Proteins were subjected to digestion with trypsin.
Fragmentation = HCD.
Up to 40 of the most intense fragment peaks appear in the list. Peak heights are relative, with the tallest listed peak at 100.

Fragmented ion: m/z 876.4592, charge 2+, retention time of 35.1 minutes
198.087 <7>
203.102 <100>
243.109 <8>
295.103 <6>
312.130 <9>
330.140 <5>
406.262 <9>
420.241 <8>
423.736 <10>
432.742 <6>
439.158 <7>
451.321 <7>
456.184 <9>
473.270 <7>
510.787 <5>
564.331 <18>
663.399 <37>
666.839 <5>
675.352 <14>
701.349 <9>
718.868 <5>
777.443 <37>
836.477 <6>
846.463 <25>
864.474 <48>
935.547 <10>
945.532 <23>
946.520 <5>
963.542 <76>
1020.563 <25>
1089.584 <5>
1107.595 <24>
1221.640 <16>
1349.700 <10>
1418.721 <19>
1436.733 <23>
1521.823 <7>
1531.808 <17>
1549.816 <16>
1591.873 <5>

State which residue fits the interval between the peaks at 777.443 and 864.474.
The residue mass of serine (S) is 87.032, which matches the gap of 87.031.

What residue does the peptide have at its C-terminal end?
S = serine.

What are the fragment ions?
203.102 y2; 243.109 int. NQ; 312.130 int. SNQ-H2O; 330.140 int. SNQ; 406.262 b1; 564.331 b3; 663.399 b4; 777.443 b5; 836.477 a6; 846.463 b6-H2O; 864.474 b6; 935.547 a7; 945.532 b7-H2O; 946.520 b7-NH3; 963.542 b7; 1020.563 b8; 1089.584 b9-H2O; 1107.595 b9; 1221.640 b10; 1349.700 b11; 1418.721 b12-H2O; 1436.733 b12; 1521.823 a13; 1531.808 b13-H2O; 1549.816 b13

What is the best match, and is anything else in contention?
(tmtpro)-TGTVNSVGSNQSIPS (99%)

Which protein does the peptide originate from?
Serine/threonine-protein kinase TAO1 (Taok1, Q5F2E8), residues 342 to 356.